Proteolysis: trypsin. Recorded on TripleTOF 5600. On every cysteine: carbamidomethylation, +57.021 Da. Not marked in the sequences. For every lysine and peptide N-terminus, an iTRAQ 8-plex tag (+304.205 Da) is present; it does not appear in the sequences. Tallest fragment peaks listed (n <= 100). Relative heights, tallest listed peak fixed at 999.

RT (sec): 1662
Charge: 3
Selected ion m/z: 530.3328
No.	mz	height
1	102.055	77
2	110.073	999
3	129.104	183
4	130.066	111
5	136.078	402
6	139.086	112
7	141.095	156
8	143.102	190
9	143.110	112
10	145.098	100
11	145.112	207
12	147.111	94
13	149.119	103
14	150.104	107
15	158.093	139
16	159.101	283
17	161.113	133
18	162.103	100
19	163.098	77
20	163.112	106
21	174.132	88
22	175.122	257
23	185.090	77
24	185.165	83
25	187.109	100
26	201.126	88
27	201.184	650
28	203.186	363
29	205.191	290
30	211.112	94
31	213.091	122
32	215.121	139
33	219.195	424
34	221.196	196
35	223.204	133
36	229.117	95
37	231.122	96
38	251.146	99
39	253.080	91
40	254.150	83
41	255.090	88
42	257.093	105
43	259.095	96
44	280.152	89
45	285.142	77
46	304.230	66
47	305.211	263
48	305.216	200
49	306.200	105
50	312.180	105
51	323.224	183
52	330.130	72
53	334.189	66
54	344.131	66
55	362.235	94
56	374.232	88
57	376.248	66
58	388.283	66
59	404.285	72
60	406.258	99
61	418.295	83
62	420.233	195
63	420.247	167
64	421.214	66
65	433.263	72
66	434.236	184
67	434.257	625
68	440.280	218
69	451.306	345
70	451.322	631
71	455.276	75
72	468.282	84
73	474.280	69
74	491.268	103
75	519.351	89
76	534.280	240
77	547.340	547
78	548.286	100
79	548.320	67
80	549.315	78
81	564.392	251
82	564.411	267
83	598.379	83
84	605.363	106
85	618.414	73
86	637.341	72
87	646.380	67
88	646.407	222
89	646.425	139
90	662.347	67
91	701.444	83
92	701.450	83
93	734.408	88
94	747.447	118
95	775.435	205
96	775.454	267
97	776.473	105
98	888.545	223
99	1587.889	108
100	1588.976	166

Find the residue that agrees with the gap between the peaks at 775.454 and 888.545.
Peak-to-peak difference 113.091; matches leucine or isoleucine (L/I), residue mass 113.084.

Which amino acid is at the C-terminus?
K, lysine.

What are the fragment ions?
[(451.322, "y1+"), (564.411, "y2+"), (701.450, "y3+"), (434.257, "b1+"), (547.340, "b2+"), (646.407, "b3+"), (775.454, "b4+"), (888.545, "b5+"), (406.258, "a1+"), (519.351, "a2+"), (618.414, "a3+"), (102.055, "immonium E"), (110.073, "immonium H"), (305.216, "tag ion")]

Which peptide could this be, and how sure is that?
ELVELHLK
How sure: near certain, 99%

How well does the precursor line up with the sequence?
Compared with the calculated m/z (530.3343), the error amounts to -2.8 ppm.